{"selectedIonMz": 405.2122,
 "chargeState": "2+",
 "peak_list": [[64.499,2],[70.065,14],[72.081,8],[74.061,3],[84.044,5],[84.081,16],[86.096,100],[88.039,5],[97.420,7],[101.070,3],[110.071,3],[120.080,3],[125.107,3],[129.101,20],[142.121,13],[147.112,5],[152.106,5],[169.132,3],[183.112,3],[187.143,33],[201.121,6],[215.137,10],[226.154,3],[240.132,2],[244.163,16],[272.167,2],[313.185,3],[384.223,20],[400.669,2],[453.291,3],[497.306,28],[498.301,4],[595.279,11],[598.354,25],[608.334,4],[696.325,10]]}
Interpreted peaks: 147.112 (y1 +K), 244.163 (y2 +P), 595.279 (y5 +IAS[Phospho]), 696.325 (y6 +T), 215.137 (b2 +LT), 129.101 (y1-H2O), 226.154 (y2-H2O), 313.185 (y3-H3PO4), 384.223 (y4-H3PO4), 497.306 (y5-H3PO4), 598.354 (y6-H3PO4), 187.143 (a2), 70.065 (imm. P), 74.061 (imm. T), 84.081 (imm. K-NH3), 86.096 (imm. L/I), 498.301 (y5-H3PO4 13C)
Suggested sequence: LTIAS[Phospho]PK (prob. 0.99)
Modified residues: phosphorylation on S5 | Elemental formula: C33H61N8O13P | Intensity explained: 79% | Neutral mass: 808.410 Da | Order not fixed by the main ion series: I3-S5

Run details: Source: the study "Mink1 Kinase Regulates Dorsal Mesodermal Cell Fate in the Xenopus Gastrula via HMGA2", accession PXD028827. Sample origin: Xenopus tropicalis. Mass spectrometer used: LTQ Orbitrap Elite.